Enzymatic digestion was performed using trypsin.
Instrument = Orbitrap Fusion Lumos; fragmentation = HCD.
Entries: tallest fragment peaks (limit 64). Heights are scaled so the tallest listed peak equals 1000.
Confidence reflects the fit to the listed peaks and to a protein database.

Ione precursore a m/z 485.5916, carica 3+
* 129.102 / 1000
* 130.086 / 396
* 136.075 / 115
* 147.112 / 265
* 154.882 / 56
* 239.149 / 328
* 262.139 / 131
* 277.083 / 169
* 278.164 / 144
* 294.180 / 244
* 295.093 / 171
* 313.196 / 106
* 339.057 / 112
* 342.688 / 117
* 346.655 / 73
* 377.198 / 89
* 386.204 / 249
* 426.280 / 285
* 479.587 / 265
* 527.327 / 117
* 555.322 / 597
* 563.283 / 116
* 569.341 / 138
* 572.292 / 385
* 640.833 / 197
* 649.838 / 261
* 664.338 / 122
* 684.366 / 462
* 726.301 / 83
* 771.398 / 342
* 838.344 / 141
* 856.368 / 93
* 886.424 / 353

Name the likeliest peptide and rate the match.
[+57.0215]-VRLEESDKFFK - 90%

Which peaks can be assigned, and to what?
129.102 is a1, 130.086 is y1-NH3, 147.112 is y1, 278.164 is b4^2, 294.180 is y2, 313.196 is b2, 342.688 is b5^2, 377.198 is b6-H2O^2, 386.204 is b6^2, 426.280 is b3, 479.587 is prec-H2O^3, 527.327 is a4, 555.322 is b4, 569.341 is y4, 572.292 is b9-H2O^2, 640.833 is y10-H2O^2, 649.838 is y10^2, 684.366 is b5, 771.398 is b6, 886.424 is b7

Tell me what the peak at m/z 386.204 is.
m/z 386.204 = b6^2; the first 6 residues (VRLEES), charge 2+.

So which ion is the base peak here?
The peak at m/z 129.102 comes from a1, that is, the first residue (V), charge 1+, minus CO.

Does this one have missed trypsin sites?
2, namely after R2 and K8.

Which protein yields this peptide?
DNA-directed RNA polymerase subunit beta' (rpoC, A0QS66), residues 1054 to 1064.